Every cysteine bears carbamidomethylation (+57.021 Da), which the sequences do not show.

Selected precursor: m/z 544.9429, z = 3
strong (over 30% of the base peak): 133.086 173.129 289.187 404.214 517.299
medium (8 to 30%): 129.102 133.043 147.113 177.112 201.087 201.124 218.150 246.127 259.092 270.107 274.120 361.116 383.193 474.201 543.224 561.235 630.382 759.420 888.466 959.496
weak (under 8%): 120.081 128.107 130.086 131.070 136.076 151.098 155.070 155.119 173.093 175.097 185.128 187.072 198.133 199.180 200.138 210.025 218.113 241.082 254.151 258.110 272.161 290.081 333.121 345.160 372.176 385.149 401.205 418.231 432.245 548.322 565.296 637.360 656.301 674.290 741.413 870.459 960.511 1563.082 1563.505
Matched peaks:
147.11 → y(1)
218.15 → y(2)
289.19 → y(3)
404.21 → y(4)
517.30 → y(5)
630.38 → y(6)
759.42 → y(7)
888.47 → y(8)
959.50 → y(9)
201.12 → b(2)
272.16 → b(3)
401.21 → b(4)
561.24 → b(5)
129.10 → y(1)-18
130.09 → y(1)-17
200.14 → y(2)-18
741.41 → y(7)-18
870.46 → y(8)-18
254.15 → b(3)-18
383.19 → b(4)-18
543.22 → b(5)-18
656.30 → b(6)-18
173.13 → a(2)
173.09 → int. AE-28
185.13 → int. IA
187.07 → int. N(deam)A
201.09 → int. AE
241.08 → int. EE-18
246.13 → int. CL-28
258.11 → int. N(deam)AA
259.09 → int. EE
274.12 → int. CL
290.08 → int. EC
345.16 → int. CLA
361.12 → int. AEC
372.18 → int. EEL
474.20 → int. IAEC
133.04 → imm C(cam)
Plausible peptides:
1. SIAECLAEELIN(deam)AAK [99%]
Chemical formula: C69H117N17O26S | From protein: Small ribosomal subunit protein uS7 domain-containing protein (BJF96_g4086, A0A2J8ECA0) | Position in protein: 176-190 | Species: Verticillium dahliae | Neutral mass: 1631.807 Da | Residues the ladder does not order: S1-I2

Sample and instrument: The biological source of the sample is Verticillium dahliae JR2. Sample details: strain: JR2; material: mycelium; medium: simulated xylem medium; time: 2 days; extract: GFP pull-down eluate. Proteolysis was carried out with trypsin. Spectrometer: Q Exactive HF. These are deconvoluted peaks, so an ion of higher charge, the precursor included, can appear at its 1+ m/z.